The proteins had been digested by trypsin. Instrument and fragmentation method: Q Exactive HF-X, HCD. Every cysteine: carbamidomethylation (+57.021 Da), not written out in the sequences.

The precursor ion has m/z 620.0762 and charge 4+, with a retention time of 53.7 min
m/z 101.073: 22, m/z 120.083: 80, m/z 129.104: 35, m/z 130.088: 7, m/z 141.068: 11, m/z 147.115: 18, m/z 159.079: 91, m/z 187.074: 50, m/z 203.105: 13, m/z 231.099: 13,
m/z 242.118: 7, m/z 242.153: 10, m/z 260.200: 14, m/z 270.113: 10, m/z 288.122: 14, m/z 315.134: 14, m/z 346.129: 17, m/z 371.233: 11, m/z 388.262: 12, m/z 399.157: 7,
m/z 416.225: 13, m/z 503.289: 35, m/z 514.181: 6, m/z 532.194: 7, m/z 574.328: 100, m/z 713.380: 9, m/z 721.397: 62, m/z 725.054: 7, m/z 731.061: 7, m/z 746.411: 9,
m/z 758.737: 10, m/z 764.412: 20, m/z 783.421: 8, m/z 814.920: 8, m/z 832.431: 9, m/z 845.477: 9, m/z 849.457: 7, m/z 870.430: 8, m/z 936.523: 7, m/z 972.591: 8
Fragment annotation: y1 +K at 147.115, y2 +L at 260.200, y3 +Q at 388.262, y4 +D at 503.289, y5 +A at 574.328, y6 +F at 721.397, y7 +Q at 849.457, y20^3 at 764.412, b2 +DA at 187.074, b3 +T at 288.122, b5 +ED at 532.194, b15^2 at 814.920, y1-H2O at 129.104, y1-NH3 at 130.088, y3-NH3 at 371.233, y7-NH3 at 832.431, y7-H2O^2 at 416.225, b3-H2O at 270.113, b4-H2O at 399.157, b5-H2O at 514.181, b13-H2O^2 at 713.380, b16-NH3^2 at 870.430, a2 at 159.079, int(TE-CO) at 203.105, int(TE) at 231.099, int(QL) at 242.153, int(ADQ) at 315.134, int(TED) at 346.129, Q immonium at 101.073, F immonium at 120.083
Candidate peptides:
1. DATEDIKVNLKDTANQFADQLK: 0.90
Modifications: none; Monoisotopic mass: 2476.2445 Da; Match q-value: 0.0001; Neutral mass: 2476.276 Da; Residues whose order the peaks leave open: D1-A2, E4-D5, I6-N15